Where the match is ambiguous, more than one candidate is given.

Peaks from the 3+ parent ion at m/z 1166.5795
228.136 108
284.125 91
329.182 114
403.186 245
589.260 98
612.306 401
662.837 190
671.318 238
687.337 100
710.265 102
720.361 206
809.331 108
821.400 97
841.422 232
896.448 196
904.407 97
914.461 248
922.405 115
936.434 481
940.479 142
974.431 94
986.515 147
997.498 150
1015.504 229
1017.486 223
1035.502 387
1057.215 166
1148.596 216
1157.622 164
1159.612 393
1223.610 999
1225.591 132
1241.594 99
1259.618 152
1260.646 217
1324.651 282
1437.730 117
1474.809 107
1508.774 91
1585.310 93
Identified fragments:
  1223.61 y_11
  612.31 y_11²⁺
  1159.61 y_11-CH4SO
  1324.65 y_12
  914.46 b_10
  671.32 y_5
  841.42 y_7
  1015.50 b_11
  896.45 b_10-H2O
  662.84 y_12²⁺
  997.50 b_11-H2O
  940.48 y_8
  1437.73 y_13
  329.18 b_3
  228.14 b_2
  284.13 int. PGE
  1508.77 y_14
Sequence: VQTPSGGSTVTPDGEIYDGKALTPGEVGISYVM[Oxidation]R
How sure: probable, 85%
Competing matches: VQTPSGGSTVTPNGEIYDGQALTPGEVGISYVM[Oxidation]R selected as M+1 (unlikely, 5%)
Another sequence also explains some of the peaks.
Modifications: oxidation on M33 | Theoretical neutral mass: 3496.7032 Da | Precursor error: +3.9 ppm | Cleavages seen: 11 of 33 | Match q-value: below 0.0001 | Source protein: Prepilin-type N-terminal cleavage/methylation domain-containing protein (CXU22_01565, A0A2N8HG92) | Species: Akkermansia muciniphila | Precursor neutral mass: 3496.717 Da | Residues the ladder does not order: V1-Q2, P4-V10, P12-K20, P24-E26, G28-I29, S30-R34

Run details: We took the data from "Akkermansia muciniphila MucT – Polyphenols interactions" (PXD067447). Source organism: Akkermansia muciniphila ATCC BAA-835. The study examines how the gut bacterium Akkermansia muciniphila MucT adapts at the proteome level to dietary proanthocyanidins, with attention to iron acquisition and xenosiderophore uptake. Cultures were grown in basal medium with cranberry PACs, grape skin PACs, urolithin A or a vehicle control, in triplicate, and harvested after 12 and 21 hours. The sample: strain: MucT (ATCC BAA-835); material: cells; medium: basal medium; treatment: vehicle control; time: 21 h. Protein digestion was performed with trypsin. The instrument in this experiment was Orbitrap Exploris 480; ions were fragmented by HCD.